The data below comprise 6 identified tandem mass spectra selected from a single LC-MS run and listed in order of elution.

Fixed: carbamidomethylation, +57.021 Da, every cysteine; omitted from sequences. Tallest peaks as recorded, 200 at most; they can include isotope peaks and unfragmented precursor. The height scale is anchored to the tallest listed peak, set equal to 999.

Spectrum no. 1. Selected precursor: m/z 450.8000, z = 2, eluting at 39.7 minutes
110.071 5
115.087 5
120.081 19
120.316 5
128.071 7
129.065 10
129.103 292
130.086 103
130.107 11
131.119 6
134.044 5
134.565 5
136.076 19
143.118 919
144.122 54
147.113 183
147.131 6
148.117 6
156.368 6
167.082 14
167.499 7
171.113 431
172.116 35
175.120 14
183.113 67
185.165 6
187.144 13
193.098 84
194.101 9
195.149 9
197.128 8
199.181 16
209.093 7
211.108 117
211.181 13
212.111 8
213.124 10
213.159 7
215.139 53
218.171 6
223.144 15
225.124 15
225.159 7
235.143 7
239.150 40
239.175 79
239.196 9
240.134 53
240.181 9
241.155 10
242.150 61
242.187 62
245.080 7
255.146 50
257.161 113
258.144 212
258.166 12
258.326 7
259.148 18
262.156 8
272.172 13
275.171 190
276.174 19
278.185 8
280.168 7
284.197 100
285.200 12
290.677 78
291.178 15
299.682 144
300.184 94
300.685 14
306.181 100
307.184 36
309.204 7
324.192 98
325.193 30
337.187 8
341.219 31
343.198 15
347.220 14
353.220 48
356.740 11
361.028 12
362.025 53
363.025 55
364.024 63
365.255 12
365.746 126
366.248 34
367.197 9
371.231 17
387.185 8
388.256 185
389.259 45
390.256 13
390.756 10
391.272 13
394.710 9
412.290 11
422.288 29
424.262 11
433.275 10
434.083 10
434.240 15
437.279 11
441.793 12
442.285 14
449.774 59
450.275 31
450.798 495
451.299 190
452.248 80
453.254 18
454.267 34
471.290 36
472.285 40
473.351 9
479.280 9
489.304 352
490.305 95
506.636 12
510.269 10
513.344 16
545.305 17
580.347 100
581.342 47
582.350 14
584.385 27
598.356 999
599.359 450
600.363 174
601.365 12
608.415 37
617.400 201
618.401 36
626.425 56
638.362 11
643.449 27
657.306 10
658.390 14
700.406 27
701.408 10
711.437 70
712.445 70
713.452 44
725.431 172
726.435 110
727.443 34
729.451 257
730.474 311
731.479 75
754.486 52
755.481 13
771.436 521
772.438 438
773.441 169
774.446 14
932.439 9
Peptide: GLLKTLQK (confident, 99%)
Modifications: none
Precursor error: +5.6 ppm
Share of listed intensity explained: 44%
Precursor neutral mass: 899.585 Da
Fragment matches: 143.118 is a2; 450.798 is p^2; 171.113 is b2; 489.304 is y4; 129.103 is y1-H2O; 258.144 is y2-NH3; 617.400 is y5; 275.171 is y2; 451.299 is p^2+i; 388.256 is y3; 147.113 is y1; 365.746 is y6^2; 257.161 is y2-H2O; 130.086 is y1-NH3; 284.197 is b3; 490.305 is y4+i; 242.187 is internal-LK; 242.150 is internal-LQ; 626.425 is b6; 144.122 is a2+i; 215.139 is internal-TL; 754.486 is b7; 389.259 is y3+i; 608.415 is b6-H2O; 471.290 is y4-H2O; 618.401 is y5+i; 172.116 is b2+i; 366.248 is y6^2+i; 422.288 is y7^2; 276.174 is y2+i; 259.148 is y2-NH3+i; 371.231 is y3-NH3; 513.344 is b5; 343.198 is internal-TLQ; 442.285 is p-NH3^2; 187.144 is internal-TL-CO; 441.793 is p-H2O^2; 258.166 is y2-H2O+i; 285.200 is b3+i; 356.740 is y6-H2O^2; 130.107 is y1-H2O+i; 412.290 is b4; 197.128 is internal-TL-H2O; 309.204 is y5^2; 148.117 is y1+i

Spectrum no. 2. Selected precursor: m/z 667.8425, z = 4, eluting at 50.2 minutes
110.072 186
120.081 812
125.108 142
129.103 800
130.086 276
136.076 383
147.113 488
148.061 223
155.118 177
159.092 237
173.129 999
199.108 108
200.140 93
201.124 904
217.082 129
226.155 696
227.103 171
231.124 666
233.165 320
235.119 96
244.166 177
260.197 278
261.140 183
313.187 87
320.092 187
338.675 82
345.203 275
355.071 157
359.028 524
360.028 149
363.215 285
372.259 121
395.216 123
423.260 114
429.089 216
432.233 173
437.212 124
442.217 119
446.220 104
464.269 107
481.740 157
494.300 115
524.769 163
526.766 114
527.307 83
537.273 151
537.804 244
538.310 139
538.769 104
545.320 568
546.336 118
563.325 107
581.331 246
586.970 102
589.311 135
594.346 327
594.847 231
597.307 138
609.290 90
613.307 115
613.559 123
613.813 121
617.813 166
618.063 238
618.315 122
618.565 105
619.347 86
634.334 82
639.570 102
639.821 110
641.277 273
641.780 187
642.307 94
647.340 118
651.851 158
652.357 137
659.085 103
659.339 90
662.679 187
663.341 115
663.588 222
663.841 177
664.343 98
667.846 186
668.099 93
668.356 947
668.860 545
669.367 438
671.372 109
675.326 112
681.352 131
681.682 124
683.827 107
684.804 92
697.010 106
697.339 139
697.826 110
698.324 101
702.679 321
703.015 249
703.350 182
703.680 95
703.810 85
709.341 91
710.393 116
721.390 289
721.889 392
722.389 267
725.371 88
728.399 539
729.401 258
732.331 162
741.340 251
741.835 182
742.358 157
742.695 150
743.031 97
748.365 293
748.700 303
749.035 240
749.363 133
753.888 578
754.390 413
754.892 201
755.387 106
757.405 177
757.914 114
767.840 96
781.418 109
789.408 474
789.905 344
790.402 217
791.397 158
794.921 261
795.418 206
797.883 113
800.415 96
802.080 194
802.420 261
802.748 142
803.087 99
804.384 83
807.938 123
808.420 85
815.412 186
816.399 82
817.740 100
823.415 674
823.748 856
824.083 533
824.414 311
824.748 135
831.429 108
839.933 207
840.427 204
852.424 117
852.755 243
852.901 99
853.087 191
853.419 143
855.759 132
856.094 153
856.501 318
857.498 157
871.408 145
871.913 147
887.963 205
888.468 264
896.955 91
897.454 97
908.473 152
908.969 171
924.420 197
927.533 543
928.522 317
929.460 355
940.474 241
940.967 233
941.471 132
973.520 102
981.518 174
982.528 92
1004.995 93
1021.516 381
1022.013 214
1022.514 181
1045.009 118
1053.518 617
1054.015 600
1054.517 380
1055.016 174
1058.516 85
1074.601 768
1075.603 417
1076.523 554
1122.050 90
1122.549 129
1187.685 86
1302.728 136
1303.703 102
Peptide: LSPKHPESNTAGM[+15.9949]DIFAKFSAYIK (confident, 99%)
Modifications: oxidation on M13
Precursor error: +1.6 ppm
Share of listed intensity explained: 62%
Precursor neutral mass: 2667.341 Da
Fragment matches: 173.129 is a2; 201.124 is b2; 823.748 is y22^3+i; 120.081 is immonium F; 129.103 is y1-H2O; 1074.601 is y9; 226.155 is internal-PK; 823.415 is y22^3; 1053.518 is y19^2; 1054.015 is y19^2+i; 753.888 is y13^2; 545.320 is b5-H2O; 927.533 is y8; 728.399 is y6; 824.083 is y22^3+2i; 147.113 is y1; 789.408 is y14^2; 1075.603 is y9+i; 754.390 is y13^2+i; 721.889 is y13-CH4SO^2; 136.076 is immonium Y; 1021.516 is y19-CH4SO^2; 1054.517 is y19^2+2i; 789.905 is y14^2+i; 594.346 is y10^2; 702.679 is y19^3; 856.501 is y7; 824.414 is y22^3+3i; 748.700 is y20^3+i; 748.365 is y20^3; 363.215 is internal-PKH; 260.197 is y2; 130.086 is y1-NH3; 722.389 is y13-CH4SO^2+i; 729.401 is y6+i; 741.340 is b14^2; 703.015 is y19^3+i; 581.331 is y5; 537.804 is y9^2; 852.755 is y23^3+i; 940.474 is y17^2; 749.035 is y20^3+2i; 618.063 is y22^4+i; 594.847 is y10^2+i; 663.588 is p-NH3^4; 790.402 is y14^2+2i; 1022.013 is y19-CH4SO^2+i; 839.933 is y15^2; 840.427 is y15^2+i; 754.892 is y13^2+2i; 853.087 is y23^3+2i; 320.092 is internal-GM[+15.9949]D; 110.072 is immonium H; 667.846 is p^4; 703.350 is y19^3+2i; 741.835 is b14^2+i; 1022.514 is y19-CH4SO^2+2i; 757.405 is y14-CH4SO^2; 663.841 is p-NH3^4+i; 1055.016 is y19^2+3i; 227.103 is internal-PE; 908.969 is y17-CH4SO^2+i; 617.813 is y22^4; 732.331 is b14-H2O^2; 857.498 is y7+i; 908.473 is y17-CH4SO^2; 537.273 is b10-H2O^2; 871.913 is b16^2+i; 871.408 is b16^2; 853.419 is y23^3+3i; 538.310 is y9^2+i; 589.311 is internal-PKHPE; 749.363 is y20^3+3i; 1122.549 is y20^2+i; 217.082 is internal-ES; 395.216 is b7^2; 618.315 is y22^4+2i; 1045.009 is y19-NH3^2; 852.424 is y23^3; 710.393 is y6-H2O; 494.300 is y4; 663.341 is p-H2O^4; 757.914 is y14-CH4SO^2+i; 423.260 is y3; 797.883 is b15^2; 639.821 is y23^4+i; 199.108 is internal-PE-CO; 464.269 is y8^2; 683.827 is b13^2; 563.325 is b5; 618.565 is y22^4+3i; 639.570 is y23^4; 897.454 is y16^2+i; 235.119 is internal-HP; 703.680 is y19^3+3i; 1004.995 is y18^2; 200.140 is internal-AK; 668.099 is p^4+i; 896.955 is y16^2; 1122.050 is y20^2; 725.371 is y12^2; 313.187 is internal-SPK; 1187.685 is y10

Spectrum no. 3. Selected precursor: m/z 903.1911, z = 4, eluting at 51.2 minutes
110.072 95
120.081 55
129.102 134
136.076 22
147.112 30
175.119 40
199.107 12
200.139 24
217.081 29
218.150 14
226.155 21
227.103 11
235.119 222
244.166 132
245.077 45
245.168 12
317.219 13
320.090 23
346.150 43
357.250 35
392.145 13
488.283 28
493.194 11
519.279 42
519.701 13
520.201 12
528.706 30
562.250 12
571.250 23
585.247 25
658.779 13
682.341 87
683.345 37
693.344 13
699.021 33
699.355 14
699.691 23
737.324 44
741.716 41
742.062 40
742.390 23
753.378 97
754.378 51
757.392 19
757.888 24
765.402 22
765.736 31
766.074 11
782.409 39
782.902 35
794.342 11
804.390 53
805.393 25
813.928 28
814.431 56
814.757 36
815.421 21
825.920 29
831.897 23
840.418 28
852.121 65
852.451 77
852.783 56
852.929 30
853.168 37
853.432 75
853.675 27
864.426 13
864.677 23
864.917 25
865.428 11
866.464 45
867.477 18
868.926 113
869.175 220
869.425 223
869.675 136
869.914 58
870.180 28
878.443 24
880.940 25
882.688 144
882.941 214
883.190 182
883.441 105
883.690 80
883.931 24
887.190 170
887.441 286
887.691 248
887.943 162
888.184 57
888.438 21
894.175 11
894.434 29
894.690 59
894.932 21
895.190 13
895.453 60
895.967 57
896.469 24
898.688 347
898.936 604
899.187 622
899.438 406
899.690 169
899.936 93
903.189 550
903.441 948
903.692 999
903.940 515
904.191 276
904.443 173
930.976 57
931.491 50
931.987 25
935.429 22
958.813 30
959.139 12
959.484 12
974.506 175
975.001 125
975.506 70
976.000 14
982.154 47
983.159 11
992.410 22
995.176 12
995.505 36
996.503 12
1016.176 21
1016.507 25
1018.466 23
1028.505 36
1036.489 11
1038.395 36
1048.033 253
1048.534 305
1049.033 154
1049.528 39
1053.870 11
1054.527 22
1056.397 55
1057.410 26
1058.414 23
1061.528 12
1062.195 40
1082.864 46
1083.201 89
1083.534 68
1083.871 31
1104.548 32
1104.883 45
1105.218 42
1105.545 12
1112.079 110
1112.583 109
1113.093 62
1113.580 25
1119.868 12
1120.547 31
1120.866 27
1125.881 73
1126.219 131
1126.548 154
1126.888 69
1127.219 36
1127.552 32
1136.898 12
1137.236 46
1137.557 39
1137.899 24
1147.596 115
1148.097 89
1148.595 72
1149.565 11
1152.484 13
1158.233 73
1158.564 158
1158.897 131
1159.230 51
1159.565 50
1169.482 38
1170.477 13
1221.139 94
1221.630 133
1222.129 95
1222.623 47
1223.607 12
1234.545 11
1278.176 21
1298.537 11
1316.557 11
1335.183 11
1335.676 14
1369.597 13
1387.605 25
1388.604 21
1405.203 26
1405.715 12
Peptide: HPESNTAGM[+15.9949]DIFAKFSAYIKNSRPEANEALER (confident, 99%)
Modifications: oxidation on M9
Precursor error: +1.0 ppm
Share of listed intensity explained: 74%
Precursor neutral mass: 3608.735 Da
Fragment matches: 903.692 is p^4+2i; 903.441 is p^4+i; 899.187 is p-NH3^4+i; 898.936 is p-NH3^4; 903.189 is p^4; 903.940 is p^4+3i; 899.438 is p-NH3^4+2i; 898.688 is p-H2O^4; 1048.534 is y18^2+i; 887.441 is p-CH4SO^4+i; 1048.033 is y18^2; 887.691 is p-CH4SO^4+2i; 869.425 is y31^4+2i; 235.119 is b2; 869.175 is y31^4+i; 974.506 is y17^2; 887.190 is p-CH4SO^4; 899.690 is p-NH3^4+3i; 887.943 is p-CH4SO^4+3i; 1158.564 is y31^3+i; 1126.548 is y30^3+2i; 1049.033 is y18^2+2i; 869.675 is y31^4+3i; 1221.630 is y21^2+i; 1126.219 is y30^3+i; 1158.897 is y31^3+2i; 975.001 is y17^2+i; 1147.596 is y20^2; 868.926 is y31^4; 1112.079 is y19^2; 1112.583 is y19^2+i; 110.072 is immonium H; 1222.129 is y21^2+2i; 1221.139 is y21^2; 1083.201 is y29^3+i; 1148.097 is y20^2+i; 852.451 is y22^3+i; 1158.233 is y31^3; 1125.881 is y30^3; 1148.595 is y20^2+2i; 975.506 is y17^2+2i; 1126.888 is y30^3+3i; 1083.534 is y29^3+2i; 852.121 is y22^3; 1113.093 is y19^2+2i; 895.453 is y15^2; 930.976 is y16^2; 814.431 is y21^3; 852.783 is y22^3+2i; 120.081 is immonium F; 1056.397 is b10; 1159.230 is y31^3+3i; 982.154 is y26^3; 1222.623 is y21^2+3i; 1082.864 is y29^3; 737.324 is b7; 346.150 is b3-H2O; 741.716 is y19^3; 175.119 is y1; 1049.528 is y18^2+3i; 1169.482 is b11; 1028.505 is y9; 1038.395 is b10-H2O; 699.021 is y18^3; 765.736 is y20^3+i; 1083.871 is y29^3+3i; 528.706 is b10^2; 217.081 is internal-ES; 813.928 is y14^2; 488.283 is y4; 1057.410 is b10+i; 585.247 is b11^2; 1387.605 is b13; 200.139 is internal-AK; 757.888 is y13^2+i; 831.897 is b15^2; 320.090 is internal-GM[+15.9949]D; 1058.414 is b10+2i; 699.691 is y18^3+2i; 765.402 is y20^3; 992.410 is b10-CH4SO; 136.076 is immonium Y; 1388.604 is b13+i; 757.392 is y13^2; 976.000 is y17^2+3i; 1335.676 is y23^2+i; 699.355 is y18^3+i; 519.701 is b10-H2O^2; 1170.477 is b11+i; 658.779 is b12^2; 1369.597 is b13-H2O; 693.344 is y12^2; 1152.484 is b11-NH3; 520.201 is b10-H2O^2+i; 199.107 is internal-PE-CO; 227.103 is internal-PE; 1053.870 is y28^3; 1335.183 is y23^2; 794.342 is b8; 766.074 is y20^3+2i; 1316.557 is b12; 1298.537 is b12-H2O

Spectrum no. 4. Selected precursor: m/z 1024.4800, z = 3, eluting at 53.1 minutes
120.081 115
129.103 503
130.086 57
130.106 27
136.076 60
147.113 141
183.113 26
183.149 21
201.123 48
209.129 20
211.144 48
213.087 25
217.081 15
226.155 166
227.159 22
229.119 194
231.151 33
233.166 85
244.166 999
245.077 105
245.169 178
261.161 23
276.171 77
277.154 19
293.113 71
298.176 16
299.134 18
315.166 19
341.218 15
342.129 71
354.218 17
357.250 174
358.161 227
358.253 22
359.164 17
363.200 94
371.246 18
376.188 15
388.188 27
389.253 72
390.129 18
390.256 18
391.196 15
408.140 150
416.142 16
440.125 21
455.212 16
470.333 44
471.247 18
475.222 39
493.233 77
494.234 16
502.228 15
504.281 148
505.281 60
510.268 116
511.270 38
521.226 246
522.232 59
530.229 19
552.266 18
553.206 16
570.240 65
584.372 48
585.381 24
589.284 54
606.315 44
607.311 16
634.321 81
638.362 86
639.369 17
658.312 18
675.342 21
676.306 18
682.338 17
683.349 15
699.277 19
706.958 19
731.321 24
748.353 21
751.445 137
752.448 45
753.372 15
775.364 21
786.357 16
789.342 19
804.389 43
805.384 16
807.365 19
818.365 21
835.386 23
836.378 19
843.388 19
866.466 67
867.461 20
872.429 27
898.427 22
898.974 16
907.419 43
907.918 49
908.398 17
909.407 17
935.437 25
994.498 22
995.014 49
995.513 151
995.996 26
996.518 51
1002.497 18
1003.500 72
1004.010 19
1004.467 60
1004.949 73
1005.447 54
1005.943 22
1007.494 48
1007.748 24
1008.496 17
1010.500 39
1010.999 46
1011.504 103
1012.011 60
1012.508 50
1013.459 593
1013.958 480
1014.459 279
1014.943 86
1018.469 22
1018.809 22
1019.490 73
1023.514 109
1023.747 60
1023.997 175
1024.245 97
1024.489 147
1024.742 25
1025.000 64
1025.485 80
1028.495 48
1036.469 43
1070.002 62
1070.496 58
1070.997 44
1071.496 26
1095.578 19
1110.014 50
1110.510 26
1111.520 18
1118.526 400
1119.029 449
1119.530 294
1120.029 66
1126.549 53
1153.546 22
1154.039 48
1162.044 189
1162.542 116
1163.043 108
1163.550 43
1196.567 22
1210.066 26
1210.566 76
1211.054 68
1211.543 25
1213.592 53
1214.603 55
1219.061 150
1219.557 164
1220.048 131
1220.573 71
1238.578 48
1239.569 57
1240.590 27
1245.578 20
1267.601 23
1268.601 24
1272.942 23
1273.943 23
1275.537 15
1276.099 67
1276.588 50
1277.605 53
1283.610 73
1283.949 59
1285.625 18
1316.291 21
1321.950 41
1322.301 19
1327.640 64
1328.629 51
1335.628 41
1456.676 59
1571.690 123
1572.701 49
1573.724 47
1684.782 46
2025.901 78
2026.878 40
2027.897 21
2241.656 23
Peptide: LDEYLNSPLPDEIDENSMEDIKFSTR picked at isotope +1 (fairly confident, 90%)
Modifications: none
Share of listed intensity explained: 56%
Precursor neutral mass: 3070.418 Da (M+1 peak)
Fragment matches: 1013.459 is y17^2; 1013.958 is y17^2+i; 1119.029 is y19^2+i; 1118.526 is y19^2; 1119.530 is y19^2+2i; 1014.459 is y17^2+2i; 521.226 is b4; 358.161 is b3; 229.119 is b2; 1162.044 is y20^2; 1219.557 is y21^2+i; 995.513 is y8; 1219.061 is y21^2; 408.140 is internal-DEY; 504.281 is internal-DIKF; 751.445 is y6; 1220.048 is y21^2+2i; 1571.690 is y13; 510.268 is y4; 1162.542 is y20^2+i; 120.081 is immonium F; 1163.043 is y20^2+2i; 245.077 is internal-DE; 363.200 is y3; 638.362 is y5; 2025.901 is y17; 276.171 is y2; 493.233 is a4; 1210.566 is y21-H2O^2+i; 1004.949 is y17-NH3^2; 389.253 is internal-IKF; 293.113 is internal-EY; 342.129 is internal-PDE; 866.466 is y7; 1120.029 is y19^2+3i; 570.240 is internal-PDEID; 1327.640 is y11; 1070.002 is y18^2; 136.076 is immonium Y; 505.281 is internal-DIKF+i; 522.232 is b4+i; 1456.676 is y12; 1070.496 is y18^2+i; 1214.603 is y10+i; 1005.447 is y17-NH3^2+i; 1126.549 is y9; 1213.592 is y10; 996.518 is y8+i; 1110.014 is y19-NH3^2; 907.918 is y15^2+i; 1572.701 is y13+i; 1028.495 is b9-NH3; 211.144 is internal-PL; 201.123 is a2; 1684.782 is y14; 752.448 is y6+i; 1070.997 is y18^2+2i; 1163.550 is y20^2+3i; 907.419 is y15^2; 511.270 is y4+i; 1071.496 is y18^2+3i; 1210.066 is y21-H2O^2; 1110.510 is y19-NH3^2+i; 213.087 is internal-PD; 731.321 is b6-NH3; 835.386 is b7; 1018.469 is p-NH3^3; 1018.809 is p-NH3^3+i; 1196.567 is y10-NH3; 1005.943 is y17-NH3^2+2i; 748.353 is b6; 818.365 is b7-NH3; 183.149 is internal-PL-CO; 315.166 is internal-LNS; 277.154 is internal-YL; 299.134 is internal-NSP; 390.256 is internal-IKF+i; 390.129 is internal-DEY-H2O; 552.266 is internal-PLPDE; 639.369 is y5+i; 359.164 is b3+i; 494.234 is a4+i; 298.176 is internal-SPL; 455.212 is internal-LPDE; 786.357 is y13^2; 217.081 is internal-DE-CO; 391.196 is internal-YLN

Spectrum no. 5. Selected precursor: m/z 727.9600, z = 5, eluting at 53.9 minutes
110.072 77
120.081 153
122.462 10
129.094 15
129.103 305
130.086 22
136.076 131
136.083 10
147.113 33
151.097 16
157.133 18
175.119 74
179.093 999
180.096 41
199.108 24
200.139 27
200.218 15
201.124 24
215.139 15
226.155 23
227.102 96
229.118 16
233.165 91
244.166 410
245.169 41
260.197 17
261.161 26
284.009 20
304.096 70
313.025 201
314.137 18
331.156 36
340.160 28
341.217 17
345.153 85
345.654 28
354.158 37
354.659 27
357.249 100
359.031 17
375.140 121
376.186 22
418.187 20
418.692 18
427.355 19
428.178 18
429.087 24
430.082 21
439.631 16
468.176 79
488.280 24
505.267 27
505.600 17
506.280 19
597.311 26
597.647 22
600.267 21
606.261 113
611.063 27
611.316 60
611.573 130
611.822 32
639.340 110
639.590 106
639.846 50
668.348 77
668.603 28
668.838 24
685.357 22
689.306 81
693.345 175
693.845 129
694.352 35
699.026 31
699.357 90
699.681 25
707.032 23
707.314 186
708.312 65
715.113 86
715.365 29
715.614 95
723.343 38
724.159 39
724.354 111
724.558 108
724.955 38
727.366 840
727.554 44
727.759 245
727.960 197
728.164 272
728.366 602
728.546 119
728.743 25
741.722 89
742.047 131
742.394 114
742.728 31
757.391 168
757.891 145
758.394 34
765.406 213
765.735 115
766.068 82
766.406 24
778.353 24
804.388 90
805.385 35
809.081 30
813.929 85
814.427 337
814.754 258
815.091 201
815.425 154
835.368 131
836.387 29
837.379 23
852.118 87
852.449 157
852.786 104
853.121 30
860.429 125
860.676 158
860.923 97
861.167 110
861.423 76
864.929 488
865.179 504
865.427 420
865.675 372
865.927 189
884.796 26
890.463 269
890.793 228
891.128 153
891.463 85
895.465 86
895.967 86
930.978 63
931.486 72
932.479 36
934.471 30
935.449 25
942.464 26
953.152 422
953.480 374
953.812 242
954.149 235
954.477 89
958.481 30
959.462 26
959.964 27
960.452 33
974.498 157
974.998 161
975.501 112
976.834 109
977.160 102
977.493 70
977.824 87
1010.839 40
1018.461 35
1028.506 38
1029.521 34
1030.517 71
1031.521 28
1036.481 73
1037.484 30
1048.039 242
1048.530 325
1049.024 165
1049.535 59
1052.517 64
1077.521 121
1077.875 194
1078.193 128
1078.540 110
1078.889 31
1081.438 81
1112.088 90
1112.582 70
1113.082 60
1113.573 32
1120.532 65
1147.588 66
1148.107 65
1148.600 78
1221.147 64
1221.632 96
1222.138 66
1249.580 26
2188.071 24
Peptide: [+42.0106]-HPESNTAGMDIFAKFSAYIKNSRPEANEALER (confident, 99%)
Modifications: acetylation on the N-terminus
Precursor error: +4.4 ppm
Share of listed intensity explained: 44%
Precursor neutral mass: 3634.764 Da
Fragment matches: 728.366 is p^5+2i; 953.152 is y25^3; 953.480 is y25^3+i; 814.427 is y21^3; 728.164 is p^5+i; 890.463 is y23^3; 814.754 is y21^3+i; 953.812 is y25^3+2i; 1048.039 is y18^2; 954.149 is y25^3+3i; 890.793 is y23^3+i; 765.406 is y20^3; 815.091 is y21^3+2i; 727.960 is p^5; 707.314 is b13^2; 693.345 is y12^2; 757.391 is y13^2; 974.998 is y17^2+i; 974.498 is y17^2; 852.449 is y22^3+i; 815.425 is y21^3+3i; 120.081 is immonium F; 891.128 is y23^3+2i; 757.891 is y13^2+i; 136.076 is immonium Y; 693.845 is y12^2+i; 1077.521 is y29^3; 765.735 is y20^3+i; 975.501 is y17^2+2i; 724.354 is p-H2O^5; 976.834 is y26^3; 724.558 is p-NH3^5; 852.786 is y22^3+2i; 977.160 is y26^3+i; 1112.088 is y19^2; 741.722 is y19^3; 977.824 is y26^3+3i; 852.118 is y22^3; 895.465 is y15^2; 895.967 is y15^2+i; 813.929 is y14^2; 891.463 is y23^3+3i; 766.068 is y20^3+2i; 110.072 is immonium H; 175.119 is y1; 931.486 is y16^2+i; 304.096 is internal-GMD; 1112.582 is y19^2+i; 977.493 is y26^3+2i; 1147.588 is y20^2; 1120.532 is y30^3; 1221.147 is y21^2; 930.978 is y16^2; 1113.082 is y19^2+2i; 1028.506 is y9; 694.352 is y12^2+2i; 758.394 is y13^2+2i; 699.026 is y18^3; 853.121 is y22^3+3i; 836.387 is b15-NH3^2; 505.267 is y13^3; 597.311 is y15^3; 766.406 is y20^3+3i; 488.280 is y4; 597.647 is y15^3+i; 376.186 is internal-DIF; 600.267 is internal-PESNTA; 314.137 is internal-PES; 428.178 is internal-PESN; 505.600 is y13^3+i

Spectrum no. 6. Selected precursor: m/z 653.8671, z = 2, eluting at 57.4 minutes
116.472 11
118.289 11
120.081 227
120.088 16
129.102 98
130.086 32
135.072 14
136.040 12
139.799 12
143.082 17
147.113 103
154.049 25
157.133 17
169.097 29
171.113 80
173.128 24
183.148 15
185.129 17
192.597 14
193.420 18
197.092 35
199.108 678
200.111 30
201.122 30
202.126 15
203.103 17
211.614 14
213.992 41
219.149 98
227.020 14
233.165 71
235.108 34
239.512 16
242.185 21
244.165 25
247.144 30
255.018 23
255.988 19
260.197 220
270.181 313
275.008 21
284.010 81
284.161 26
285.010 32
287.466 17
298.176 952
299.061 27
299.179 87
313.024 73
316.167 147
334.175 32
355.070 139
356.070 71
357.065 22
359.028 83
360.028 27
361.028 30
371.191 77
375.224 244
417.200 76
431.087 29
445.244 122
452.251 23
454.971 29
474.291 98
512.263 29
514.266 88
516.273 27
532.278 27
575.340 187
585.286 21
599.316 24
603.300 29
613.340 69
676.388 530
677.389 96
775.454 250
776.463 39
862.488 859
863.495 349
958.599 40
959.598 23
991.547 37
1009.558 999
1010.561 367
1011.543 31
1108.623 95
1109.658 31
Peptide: [+42.0106]-GVVFSVTTVDLK (confident, 99%)
Modifications: acetylation on the N-terminus
Precursor error: +1.2 ppm
Share of listed intensity explained: 83%
Precursor neutral mass: 1305.720 Da
Fragment matches: 1009.558 is y9; 298.176 is b3; 862.488 is y8; 199.108 is b2; 676.388 is y6; 1010.561 is y9+i; 863.495 is y8+i; 270.181 is a3; 775.454 is y7; 375.224 is y3; 120.081 is immonium F; 260.197 is y2; 575.340 is y5; 316.167 is internal-VFS-H2O; 445.244 is b4; 147.113 is y1; 219.149 is internal-VF-CO; 129.102 is y1-H2O; 474.291 is y4; 677.389 is y6+i; 1108.623 is y10; 514.266 is b5-H2O; 299.179 is b3+i; 171.113 is a2; 417.200 is internal-TTVD; 613.340 is b6-H2O; 776.463 is y7+i; 991.547 is y9-H2O; 235.108 is internal-FS; 130.086 is y1-NH3; 334.175 is internal-VFS; 201.122 is internal-VT; 200.111 is b2+i; 247.144 is internal-VF; 532.278 is b5; 173.128 is internal-VT-CO; 242.185 is y2-H2O; 203.103 is internal-TT

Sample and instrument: Origin (species): Homo sapiens. The digestion used trypsin. For these spectra the fragmentation method was HCD.